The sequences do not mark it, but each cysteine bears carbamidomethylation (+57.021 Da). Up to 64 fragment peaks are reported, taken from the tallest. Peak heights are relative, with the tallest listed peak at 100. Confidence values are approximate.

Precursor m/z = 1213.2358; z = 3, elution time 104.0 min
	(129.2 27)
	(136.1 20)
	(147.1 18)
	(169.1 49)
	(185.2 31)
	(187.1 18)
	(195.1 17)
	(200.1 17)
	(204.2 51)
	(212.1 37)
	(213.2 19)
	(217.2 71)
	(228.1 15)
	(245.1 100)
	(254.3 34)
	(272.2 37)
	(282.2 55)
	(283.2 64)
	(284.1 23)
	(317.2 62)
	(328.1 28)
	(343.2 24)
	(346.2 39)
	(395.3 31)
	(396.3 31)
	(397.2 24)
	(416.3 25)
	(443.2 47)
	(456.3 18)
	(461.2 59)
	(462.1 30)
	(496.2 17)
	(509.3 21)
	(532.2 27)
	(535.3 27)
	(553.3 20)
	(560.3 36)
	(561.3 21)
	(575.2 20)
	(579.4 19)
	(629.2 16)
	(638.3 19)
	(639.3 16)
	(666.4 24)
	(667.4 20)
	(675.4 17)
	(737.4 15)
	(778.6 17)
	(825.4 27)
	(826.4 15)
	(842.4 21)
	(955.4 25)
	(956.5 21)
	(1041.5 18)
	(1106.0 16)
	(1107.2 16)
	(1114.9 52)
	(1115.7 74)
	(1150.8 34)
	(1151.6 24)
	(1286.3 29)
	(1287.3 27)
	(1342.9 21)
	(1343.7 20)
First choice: DETDVNPAILSALAPNADENHDFFSGSGSSYVIGK (90%)
Mods: none | Chemical formula: C158H237N41O58 | Calculated mass: 3636.6856 Da | Explained intensity: 44% | Backbone bonds with an ion: 15 of 34 | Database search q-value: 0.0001 | Stretches of unproven order: D1-E2, N6-A8, L10-A14, P15-F24, G26-S29
Annotation:
	(129.2 27) "y1-H2O"
	(136.1 20) "immonium Y"
	(147.1 18) "y1"
	(169.1 49) "?"
	(185.2 31) "?"
	(187.1 18) "y2-NH3"
	(195.1 17) "?"
	(200.1 17) "?"
	(204.2 51) "y2"
	(212.1 37) "?"
	(213.2 19) "?"
	(217.2 71) "a2"
	(228.1 15) "?"
	(245.1 100) "b2"
	(254.3 34) "?"
	(272.2 37) "?"
	(282.2 55) "?"
	(283.2 64) "?"
	(284.1 23) "?"
	(317.2 62) "y3"
	(328.1 28) "b3-H2O"
	(343.2 24) "?"
	(346.2 39) "b3"
	(395.3 31) "?"
	(396.3 31) "?"
	(397.2 24) "?"
	(416.3 25) "y4"
	(443.2 47) "b4-H2O"
	(456.3 18) "?"
	(461.2 59) "b4"
	(462.1 30) "?"
	(496.2 17) "?"
	(509.3 21) "?"
	(532.2 27) "a5"
	(535.3 27) "?"
	(553.3 20) "?"
	(560.3 36) "b5"
	(561.3 21) "?"
	(575.2 20) "?"
	(579.4 19) "y5"
	(629.2 16) "?"
	(638.3 19) "?"
	(639.3 16) "?"
	(666.4 24) "y6"
	(667.4 20) "?"
	(675.4 17) "?"
	(737.4 15) "?"
	(778.6 17) "?"
	(825.4 27) "b8-NH3"
	(826.4 15) "b8-NH3 iso1"
	(842.4 21) "b8"
	(955.4 25) "b9"
	(956.5 21) "?"
	(1041.5 18) "y11"
	(1106.0 16) "?"
	(1107.2 16) "?"
	(1114.9 52) "y21^2"
	(1115.7 74) "?"
	(1150.8 34) "?"
	(1151.6 24) "?"
	(1286.3 29) "?"
	(1287.3 27) "?"
	(1342.9 21) "b25^2"
	(1343.7 20) "?"

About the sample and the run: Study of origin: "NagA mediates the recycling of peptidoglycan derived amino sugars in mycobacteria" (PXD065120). organism=Mycolicibacterium smegmatis. Recorded for this sample: material: whole cells; medium: Middlebrook 7H9; time: mid-exponential phase (OD600 0.8); genotype: nagA deletion mutant. The proteins underwent trypsin digestion. Measured on Orbitrap Fusion. Expect fragment mass errors of up to 0.5 m/z.